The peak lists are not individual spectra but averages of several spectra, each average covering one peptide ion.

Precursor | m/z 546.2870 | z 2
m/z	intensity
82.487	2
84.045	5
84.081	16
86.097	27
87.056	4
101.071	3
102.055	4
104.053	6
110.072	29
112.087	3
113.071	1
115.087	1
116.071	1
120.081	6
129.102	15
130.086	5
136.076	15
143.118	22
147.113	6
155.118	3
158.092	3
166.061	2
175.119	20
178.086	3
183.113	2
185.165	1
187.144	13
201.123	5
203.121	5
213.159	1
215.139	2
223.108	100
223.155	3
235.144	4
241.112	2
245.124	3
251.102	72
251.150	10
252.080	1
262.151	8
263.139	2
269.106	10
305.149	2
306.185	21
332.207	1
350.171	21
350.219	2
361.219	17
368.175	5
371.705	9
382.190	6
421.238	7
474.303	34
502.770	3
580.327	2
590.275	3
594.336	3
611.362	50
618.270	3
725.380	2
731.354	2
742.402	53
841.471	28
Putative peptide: SYVMHLVSR 0.99
Modifications: none | Chemical formula: C48H78N14O13S | Theoretical neutral mass: 1090.5593 Da | Source protein: Anthranilate synthase component 1 (trpE, P00895) | Protein positions: 394-402 | Taxon: Escherichia coli | Order not shown by the fragments: none
Ion assignments:
a2	223.108
b2	251.102
y6	742.402
y5	611.362
y4	474.303
Imm-H	110.072
y7	841.471
Imm-L/I	86.097
y5^2	306.185
b3	350.171
y1	175.119
y3	361.219
Imm-Y	136.076
internal MH	269.106
internal HL	251.150
y6^2	371.705
y2	262.151
y7^2	421.238
Imm-M	104.053
internal MHL	382.190
internal VMH	368.175
internal YV-CO	235.144
internal HL-CO	223.155
y2-NH3	245.124
y1-NH3	158.092
a5	590.275
y8^2	502.770
Imm-R-NH3	112.087
b5	618.270
y5-NH3	594.336
internal MH-CO	241.112
internal YV	263.139
y6-NH3	725.380
internal HLV	350.219
b6	731.354
internal LV-CO	185.165
internal LV	213.159

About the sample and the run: The sample originates from Escherichia coli. Fragmentation technique: HCD.